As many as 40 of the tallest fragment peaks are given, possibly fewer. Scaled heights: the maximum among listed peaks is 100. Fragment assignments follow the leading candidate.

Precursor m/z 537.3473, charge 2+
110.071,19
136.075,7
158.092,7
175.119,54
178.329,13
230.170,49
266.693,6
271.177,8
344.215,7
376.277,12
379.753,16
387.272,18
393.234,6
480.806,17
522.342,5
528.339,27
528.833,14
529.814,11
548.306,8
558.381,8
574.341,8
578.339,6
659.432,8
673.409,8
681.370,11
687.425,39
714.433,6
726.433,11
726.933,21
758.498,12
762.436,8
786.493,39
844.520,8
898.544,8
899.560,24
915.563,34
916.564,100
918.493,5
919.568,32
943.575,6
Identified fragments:
| m/z | ion |
|---|---|
| 175.12 | y1 |
| 387.27 | y3 |
| 480.81 | y6^2+ |
| 558.38 | b3 |
| 687.43 | b4 |
| 344.22 | b4^2+ |
| 786.49 | b5 |
| 158.09 | y1-17 |
| 271.18 | y2-17 |
| 943.58 | y6-17 |
| 659.43 | a4 |
| 758.50 | a5 |
| 528.34 | prec-18^2+ |
| 528.83 | prec-17^2+ |
| 574.34 | int. SK(+229.16)E |
| 673.41 | int. SK(+229.16)EV |
| 230.17 | cleaved tag |
Best hit: ISK(+229.16)EVIR
Confidence: probable, 95%
Error: -0.6 ppm | Intensity explained: 46% | Source protein: Enoyl-CoA delta isomerase 2 (ECI2, O75521) | Measured neutral mass: 1072.680 Da

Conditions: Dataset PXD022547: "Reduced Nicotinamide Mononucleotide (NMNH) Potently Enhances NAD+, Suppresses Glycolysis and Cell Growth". Source organism: Homo sapiens. The sample: material: cultured cells. Proteolysis was carried out with trypsin. Run on Orbitrap Fusion Lumos, fragmented with HCD.